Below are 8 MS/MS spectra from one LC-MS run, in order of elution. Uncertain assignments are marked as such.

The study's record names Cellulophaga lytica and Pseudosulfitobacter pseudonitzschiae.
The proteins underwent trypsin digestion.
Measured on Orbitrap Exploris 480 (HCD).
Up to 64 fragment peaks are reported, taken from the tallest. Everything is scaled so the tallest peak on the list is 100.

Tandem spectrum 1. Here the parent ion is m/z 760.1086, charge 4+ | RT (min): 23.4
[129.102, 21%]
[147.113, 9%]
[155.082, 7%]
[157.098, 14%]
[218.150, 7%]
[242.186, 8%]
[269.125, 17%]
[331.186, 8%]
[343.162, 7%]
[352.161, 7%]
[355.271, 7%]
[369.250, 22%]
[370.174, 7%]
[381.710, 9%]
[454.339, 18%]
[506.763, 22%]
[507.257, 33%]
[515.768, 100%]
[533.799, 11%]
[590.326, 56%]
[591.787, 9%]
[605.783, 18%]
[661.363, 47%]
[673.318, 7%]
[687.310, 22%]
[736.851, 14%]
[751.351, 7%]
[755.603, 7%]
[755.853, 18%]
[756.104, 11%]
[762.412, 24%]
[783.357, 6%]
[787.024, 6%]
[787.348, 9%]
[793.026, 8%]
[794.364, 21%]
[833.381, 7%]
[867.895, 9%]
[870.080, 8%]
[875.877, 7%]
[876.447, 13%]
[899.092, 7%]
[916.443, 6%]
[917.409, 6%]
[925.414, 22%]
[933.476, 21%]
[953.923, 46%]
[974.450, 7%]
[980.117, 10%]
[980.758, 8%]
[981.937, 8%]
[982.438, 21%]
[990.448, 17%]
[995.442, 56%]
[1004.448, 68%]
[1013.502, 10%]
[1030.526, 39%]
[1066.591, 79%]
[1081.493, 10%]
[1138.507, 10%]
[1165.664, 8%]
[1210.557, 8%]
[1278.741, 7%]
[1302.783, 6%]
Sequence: VGADSPENRFHYVDFDGTPGNTAGGNKSK
Match confidence: secure
Peak labels: 129.102: a2, 147.113: y1, 155.082: internal PG, 157.098: b2, 269.125: internal PGN, 331.186: y7 2+, 343.162: b4, 370.174: internal TPGN, 381.710: y8 2+, 506.763: y11-H2O 2+, 507.257: y11-NH3 2+, 515.768: y11 2+, 590.326: y6, 605.783: b11 2+, 661.363: y7, 687.310: b12 2+, 736.851: b13 2+, 755.603: parent-H2O 4+, 755.853: parent-NH3 4+, 756.104: parent-NH3 4+ iso1, 762.412: y8, 783.357: y16 2+, 793.026: b22 3+, 794.364: b14 2+, 867.895: b15 2+, 870.080: y24 3+, 876.447: y9, 899.092: y25 3+, 916.443: y10-NH3, 925.414: b16 2+, 933.476: y10, 953.923: b17 2+, 974.450: y19-NH3 2+, 980.117: y28 3+, 995.442: b18-H2O 2+, 1004.448: b18 2+, 1013.502: y11-NH3, 1030.526: y11, 1081.493: b20 2+, 1138.507: b21 2+, 1210.557: b11
Apparently also in the isolation window: LKLVPHATLSIEAK/2 at m/z 760.47, with 218.150: y2, 242.186: b2, 355.271: b3, 454.339: b4, 1066.591: y10, 1165.664: y11, 1278.741: y12, 1302.783: b12

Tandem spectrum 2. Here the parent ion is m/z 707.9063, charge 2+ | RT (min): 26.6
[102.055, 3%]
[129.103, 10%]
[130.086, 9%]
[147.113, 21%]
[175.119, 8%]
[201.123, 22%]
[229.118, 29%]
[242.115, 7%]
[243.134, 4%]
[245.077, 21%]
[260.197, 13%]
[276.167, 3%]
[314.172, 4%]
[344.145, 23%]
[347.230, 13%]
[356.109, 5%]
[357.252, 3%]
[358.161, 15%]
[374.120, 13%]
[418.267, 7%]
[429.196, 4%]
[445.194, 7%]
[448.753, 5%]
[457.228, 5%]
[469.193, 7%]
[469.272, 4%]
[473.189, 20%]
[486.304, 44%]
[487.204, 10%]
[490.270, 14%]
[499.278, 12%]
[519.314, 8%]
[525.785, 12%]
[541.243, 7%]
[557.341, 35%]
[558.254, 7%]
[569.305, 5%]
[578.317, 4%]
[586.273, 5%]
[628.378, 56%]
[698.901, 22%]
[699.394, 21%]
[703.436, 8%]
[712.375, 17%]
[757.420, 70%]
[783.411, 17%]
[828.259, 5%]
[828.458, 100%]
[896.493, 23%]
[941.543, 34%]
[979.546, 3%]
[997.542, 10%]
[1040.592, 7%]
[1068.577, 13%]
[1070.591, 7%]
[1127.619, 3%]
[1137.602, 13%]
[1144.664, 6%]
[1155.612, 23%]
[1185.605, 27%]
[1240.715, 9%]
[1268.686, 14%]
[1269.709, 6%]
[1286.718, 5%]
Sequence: NRLVNDALTASLK
Match confidence: secure
Peak labels: 129.103: y1-H2O, 130.086: y1-NH3, 147.113: y1, 260.197: y2, 347.230: y3, 418.267: y4, 448.753: b8 2+, 490.270: b9-H2O 2+, 499.278: b9 2+, 519.314: y5, 525.785: b10-H2O 2+, 569.305: b11-H2O 2+, 578.317: b11 2+, 698.901: parent-H2O 2+, 699.394: parent-NH3 2+, 703.436: y7, 712.375: b6, 783.411: b7, 896.493: b8, 997.542: b9, 1040.592: a10, 1068.577: b10, 1127.619: y11-NH3, 1137.602: b11-H2O, 1144.664: y11, 1155.612: b11, 1268.686: b12
Apparently also in the isolation window: VEDELAEAAPLTR/2 at m/z 707.37, with 175.119: y1, 229.118: b2, 276.167: y2, 344.145: b3, 473.189: b4, 486.304: y4, 557.341: y5, 586.273: b5, 628.378: y6, 757.420: y7, 828.458: y8, 941.543: y9, 1070.591: y10, 1185.605: y11

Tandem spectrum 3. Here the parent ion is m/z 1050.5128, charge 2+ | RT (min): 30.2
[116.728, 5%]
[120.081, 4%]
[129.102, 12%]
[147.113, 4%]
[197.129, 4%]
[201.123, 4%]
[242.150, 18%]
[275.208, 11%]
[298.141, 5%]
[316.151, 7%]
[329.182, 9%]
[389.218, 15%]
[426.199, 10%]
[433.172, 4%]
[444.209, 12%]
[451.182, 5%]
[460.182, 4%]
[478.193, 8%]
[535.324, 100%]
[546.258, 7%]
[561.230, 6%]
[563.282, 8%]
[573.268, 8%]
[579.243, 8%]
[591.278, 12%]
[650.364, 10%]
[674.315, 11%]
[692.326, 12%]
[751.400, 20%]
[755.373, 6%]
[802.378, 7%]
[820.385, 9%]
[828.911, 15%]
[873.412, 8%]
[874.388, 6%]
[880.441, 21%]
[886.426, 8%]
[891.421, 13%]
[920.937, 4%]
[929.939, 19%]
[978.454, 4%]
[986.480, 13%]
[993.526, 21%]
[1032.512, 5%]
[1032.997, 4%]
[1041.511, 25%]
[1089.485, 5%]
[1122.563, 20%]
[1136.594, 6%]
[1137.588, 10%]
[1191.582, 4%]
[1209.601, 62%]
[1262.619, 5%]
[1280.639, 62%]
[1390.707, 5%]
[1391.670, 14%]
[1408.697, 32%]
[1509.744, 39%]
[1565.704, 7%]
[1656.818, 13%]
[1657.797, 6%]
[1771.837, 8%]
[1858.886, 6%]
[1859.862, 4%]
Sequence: GALSDFTQASELETDPYKK
Match confidence: secure
Peak labels: 120.081: F immonium, 129.102: y1-H2O, 147.113: y1, 201.123: internal LS, 242.150: b3, 275.208: y2, 298.141: internal LSD-H2O, 316.151: internal LSD, 329.182: b4, 389.218: internal PYK, 426.199: b5-H2O, 444.209: b5, 451.182: internal SDFT, 535.324: y4, 563.282: a6, 573.268: b6-H2O, 591.278: b6, 674.315: b7-H2O, 692.326: b7, 751.400: y6, 755.373: y13 2+, 802.378: b8-H2O, 820.385: b8, 828.911: y14 2+, 873.412: b9-H2O, 874.388: b9-NH3, 880.441: y7, 886.426: y15 2+, 891.421: b9, 920.937: y16-H2O 2+, 929.939: y16 2+, 978.454: b10, 986.480: y17 2+, 993.526: y8, 1041.511: parent-H2O 2+, 1089.485: b11-H2O, 1122.563: y9, 1191.582: y10-H2O, 1209.601: y10, 1262.619: y11-H2O, 1280.639: y11, 1391.670: y12-NH3, 1408.697: y12, 1509.744: y13, 1565.704: b15, 1656.818: y14, 1771.837: y15, 1858.886: y16

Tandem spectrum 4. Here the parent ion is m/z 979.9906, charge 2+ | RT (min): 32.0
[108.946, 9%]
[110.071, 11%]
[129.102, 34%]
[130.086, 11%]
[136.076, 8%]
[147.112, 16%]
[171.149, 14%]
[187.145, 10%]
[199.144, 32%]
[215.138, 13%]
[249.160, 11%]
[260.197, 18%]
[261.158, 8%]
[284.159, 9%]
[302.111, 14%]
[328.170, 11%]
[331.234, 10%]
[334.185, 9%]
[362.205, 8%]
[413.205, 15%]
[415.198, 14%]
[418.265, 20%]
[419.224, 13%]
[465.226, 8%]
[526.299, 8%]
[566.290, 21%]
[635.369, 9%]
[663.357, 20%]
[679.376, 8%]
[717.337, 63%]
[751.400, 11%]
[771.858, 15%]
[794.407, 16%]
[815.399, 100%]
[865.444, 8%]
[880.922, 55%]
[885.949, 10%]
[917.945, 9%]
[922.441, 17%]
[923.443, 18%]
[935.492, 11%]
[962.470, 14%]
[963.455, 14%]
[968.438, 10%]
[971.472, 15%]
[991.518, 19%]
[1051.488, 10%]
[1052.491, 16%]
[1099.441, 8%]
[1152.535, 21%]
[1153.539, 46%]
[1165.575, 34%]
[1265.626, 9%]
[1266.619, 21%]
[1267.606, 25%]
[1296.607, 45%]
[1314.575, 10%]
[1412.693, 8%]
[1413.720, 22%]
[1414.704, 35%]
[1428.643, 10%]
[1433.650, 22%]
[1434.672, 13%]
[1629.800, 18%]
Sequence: VVMPVHMC[+71.0371]GSMANLSALK
Match confidence: probable
Peak labels: 110.071: H immonium, 129.102: y1-H2O, 130.086: y1-NH3, 147.112: y1, 171.149: a2, 199.144: b2, 260.197: y2, 328.170: internal VMP, 331.234: y3, 334.185: internal PVH, 418.265: y4, 465.226: internal MPVH, 526.299: b5, 635.369: a6, 663.357: b6, 717.337: y13 2+, 794.407: b7, 815.399: y15 2+, 880.922: y16 2+, 968.438: b8, 971.472: parent-NH3 2+, 991.518: y10, 1165.575: y11, 1296.607: y12, 1314.575: b12, 1428.643: b13, 1433.650: y13, 1629.800: y15
Apparently also in the isolation window: LESTLFITEGDSASGSITK/2 at m/z 978.50, with 922.441: y10, 1051.488: y11, 1152.535: y12, 1265.626: y13, 1412.693: y14

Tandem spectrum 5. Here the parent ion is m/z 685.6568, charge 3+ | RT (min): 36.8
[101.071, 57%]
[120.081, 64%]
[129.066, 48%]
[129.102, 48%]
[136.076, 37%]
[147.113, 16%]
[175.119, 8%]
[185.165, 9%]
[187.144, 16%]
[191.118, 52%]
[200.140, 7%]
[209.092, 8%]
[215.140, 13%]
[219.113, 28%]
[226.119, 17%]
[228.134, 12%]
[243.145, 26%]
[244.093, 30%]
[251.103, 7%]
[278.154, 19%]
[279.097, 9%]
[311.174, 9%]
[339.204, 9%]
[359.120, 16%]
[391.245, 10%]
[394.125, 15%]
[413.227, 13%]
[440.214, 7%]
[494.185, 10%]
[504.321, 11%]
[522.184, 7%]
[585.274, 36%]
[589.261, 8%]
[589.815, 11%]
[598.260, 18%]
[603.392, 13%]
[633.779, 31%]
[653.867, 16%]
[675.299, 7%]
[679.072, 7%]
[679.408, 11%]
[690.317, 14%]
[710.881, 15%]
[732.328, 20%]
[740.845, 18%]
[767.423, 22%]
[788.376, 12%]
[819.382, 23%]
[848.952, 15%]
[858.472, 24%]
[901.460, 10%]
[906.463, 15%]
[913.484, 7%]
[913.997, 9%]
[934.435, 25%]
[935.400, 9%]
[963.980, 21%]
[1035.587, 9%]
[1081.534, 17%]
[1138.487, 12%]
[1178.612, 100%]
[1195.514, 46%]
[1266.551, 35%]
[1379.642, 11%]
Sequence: AFENLTLAGGFDSFGDTHR
Match confidence: secure
Peak labels: 120.081: F immonium, 175.119: y1, 191.118: a2, 219.113: b2, 413.227: y3, 585.274: y5, 589.261: y11-H2O 2+, 598.260: y11 2+, 633.779: y12 2+, 690.317: y13 2+, 740.845: y14 2+, 788.376: y15-H2O 2+, 819.382: y7, 1138.487: y10, 1195.514: y11, 1266.551: y12, 1379.642: y13

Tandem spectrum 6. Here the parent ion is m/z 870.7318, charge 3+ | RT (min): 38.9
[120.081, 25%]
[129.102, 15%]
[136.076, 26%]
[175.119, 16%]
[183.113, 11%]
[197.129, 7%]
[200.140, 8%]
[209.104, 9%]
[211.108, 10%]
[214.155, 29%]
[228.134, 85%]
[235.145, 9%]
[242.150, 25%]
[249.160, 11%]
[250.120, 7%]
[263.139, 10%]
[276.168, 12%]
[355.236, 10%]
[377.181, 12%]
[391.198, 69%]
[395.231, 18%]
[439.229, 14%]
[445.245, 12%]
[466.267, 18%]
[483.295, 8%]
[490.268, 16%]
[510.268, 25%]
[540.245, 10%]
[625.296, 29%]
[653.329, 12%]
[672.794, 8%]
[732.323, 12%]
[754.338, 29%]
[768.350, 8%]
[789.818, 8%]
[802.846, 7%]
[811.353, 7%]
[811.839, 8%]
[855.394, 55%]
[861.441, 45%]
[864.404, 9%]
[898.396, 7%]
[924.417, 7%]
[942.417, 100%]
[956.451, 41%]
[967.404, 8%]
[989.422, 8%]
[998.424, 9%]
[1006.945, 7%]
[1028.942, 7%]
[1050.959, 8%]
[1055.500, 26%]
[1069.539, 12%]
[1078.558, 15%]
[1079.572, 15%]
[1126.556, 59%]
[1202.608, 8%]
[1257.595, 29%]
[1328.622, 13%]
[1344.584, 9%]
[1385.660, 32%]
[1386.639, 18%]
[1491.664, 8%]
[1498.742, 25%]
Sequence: none found

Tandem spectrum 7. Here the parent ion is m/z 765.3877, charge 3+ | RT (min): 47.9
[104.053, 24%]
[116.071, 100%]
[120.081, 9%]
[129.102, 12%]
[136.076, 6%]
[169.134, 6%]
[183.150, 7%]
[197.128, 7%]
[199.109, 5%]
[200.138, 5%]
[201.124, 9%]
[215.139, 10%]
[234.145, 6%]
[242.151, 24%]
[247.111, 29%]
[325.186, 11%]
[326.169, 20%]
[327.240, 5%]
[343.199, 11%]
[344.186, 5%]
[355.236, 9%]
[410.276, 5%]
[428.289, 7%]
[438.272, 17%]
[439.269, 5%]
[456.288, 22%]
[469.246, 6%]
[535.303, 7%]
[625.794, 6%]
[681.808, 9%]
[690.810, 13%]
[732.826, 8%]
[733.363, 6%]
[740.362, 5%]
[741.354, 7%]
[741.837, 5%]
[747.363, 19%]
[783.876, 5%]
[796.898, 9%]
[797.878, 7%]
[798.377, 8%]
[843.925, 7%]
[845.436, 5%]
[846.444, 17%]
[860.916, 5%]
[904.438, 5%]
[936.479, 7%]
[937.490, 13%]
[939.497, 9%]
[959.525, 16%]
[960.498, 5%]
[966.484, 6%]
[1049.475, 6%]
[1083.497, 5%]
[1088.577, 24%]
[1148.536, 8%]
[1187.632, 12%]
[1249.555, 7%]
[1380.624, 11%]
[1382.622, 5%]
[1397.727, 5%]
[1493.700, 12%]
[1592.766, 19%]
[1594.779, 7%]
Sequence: no reliable match

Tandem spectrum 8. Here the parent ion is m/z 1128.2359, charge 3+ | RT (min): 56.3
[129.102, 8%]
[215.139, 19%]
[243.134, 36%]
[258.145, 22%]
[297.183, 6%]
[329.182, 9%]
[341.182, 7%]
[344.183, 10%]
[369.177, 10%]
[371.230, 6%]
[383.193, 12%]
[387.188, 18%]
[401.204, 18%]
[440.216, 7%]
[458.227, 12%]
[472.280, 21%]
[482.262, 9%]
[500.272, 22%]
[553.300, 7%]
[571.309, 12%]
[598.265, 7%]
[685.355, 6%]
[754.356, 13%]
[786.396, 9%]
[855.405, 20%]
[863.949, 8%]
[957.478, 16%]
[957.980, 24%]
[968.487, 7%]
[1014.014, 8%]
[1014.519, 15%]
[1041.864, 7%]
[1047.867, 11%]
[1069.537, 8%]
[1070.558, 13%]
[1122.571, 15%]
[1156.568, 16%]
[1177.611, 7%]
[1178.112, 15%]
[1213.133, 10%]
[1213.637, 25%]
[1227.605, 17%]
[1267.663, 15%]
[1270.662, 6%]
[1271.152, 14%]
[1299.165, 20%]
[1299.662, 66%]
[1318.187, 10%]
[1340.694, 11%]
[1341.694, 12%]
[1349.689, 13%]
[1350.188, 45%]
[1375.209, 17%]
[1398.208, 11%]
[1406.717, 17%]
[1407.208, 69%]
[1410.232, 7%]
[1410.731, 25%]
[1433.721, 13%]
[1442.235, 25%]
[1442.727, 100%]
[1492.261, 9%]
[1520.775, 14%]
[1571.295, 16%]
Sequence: IETGVANTGDAVDIIGMGAEKLASTITGVEM[+15.9949]FR
Match confidence: secure
Peak labels: 215.139: a2, 243.134: b2, 258.145: internal TGV, 329.182: internal AEK, 344.183: b3, 371.230: internal EKL, 383.193: b4-H2O, 387.188: internal ETGV, 401.204: b4, 472.280: a5, 482.262: b5-H2O, 500.272: b5, 553.300: b6-H2O, 571.309: b6, 598.265: y4, 685.355: b7, 754.356: y6, 786.396: b8, 855.405: y7, 957.478: y18 2+, 957.980: y18 2+ iso1, 968.487: y8, 1014.014: y19 2+, 1014.519: y19 2+ iso1, 1069.537: y9, 1070.558: y20 2+, 1122.571: parent-NH3 3+, 1156.568: y10, 1177.611: y22 2+, 1178.112: y22 2+ iso1, 1213.133: y23 2+, 1213.637: y23 2+ iso1, 1227.605: y11, 1299.165: y25 2+, 1340.694: y12, 1341.694: y12 iso1, 1349.689: y26 2+, 1406.717: y27 2+, 1433.721: y28-NH3 2+, 1442.235: y28 2+